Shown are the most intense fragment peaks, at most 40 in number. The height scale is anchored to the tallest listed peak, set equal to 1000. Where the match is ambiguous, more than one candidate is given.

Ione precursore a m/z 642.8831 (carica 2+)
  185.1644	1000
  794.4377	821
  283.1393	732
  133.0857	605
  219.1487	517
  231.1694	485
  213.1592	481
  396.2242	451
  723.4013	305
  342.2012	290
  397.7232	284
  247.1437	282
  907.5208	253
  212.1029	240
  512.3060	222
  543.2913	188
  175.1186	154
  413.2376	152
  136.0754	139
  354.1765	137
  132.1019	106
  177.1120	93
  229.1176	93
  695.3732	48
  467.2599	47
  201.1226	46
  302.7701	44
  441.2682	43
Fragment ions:
132.1019	y(1)
231.1694	y(2)
213.1592	b(2)
342.2012	b(3)
441.2682	b(4)
512.3060	b(5)
723.4013	b(7)
794.4377	b(8)
907.5208	b(9)
185.1644	a(2)
201.1226	int. VE-CO
212.1029	int. PN
219.1487	int. FV-CO
229.1176	int. VE
247.1437	int. FV
283.1393	int. APN
354.1765	int. APNA
396.2242	int. PNAI
543.2913	int. PNAIF
Best candidate: LVEVAPNAIFVL 0.99
Chemical formula: C62H101N13O16
Monoisotopic mass: 1283.7489 Da
Precursor mass error: +2.1 ppm
Explained intensity: 81%
Backbone bonds with an ion: 9 of 11
Observed mass: 1283.752 Da
Termini: one end was not made by the enzyme
Order not fixed by the main ion series: L1-V2, P6-N7

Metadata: Sample conditions: organism: Homo sapiens (ancient); material: dental calculus; extract: demineralized, SP3 protein extraction. Cleaved with trypsin. Data acquired on Q Exactive.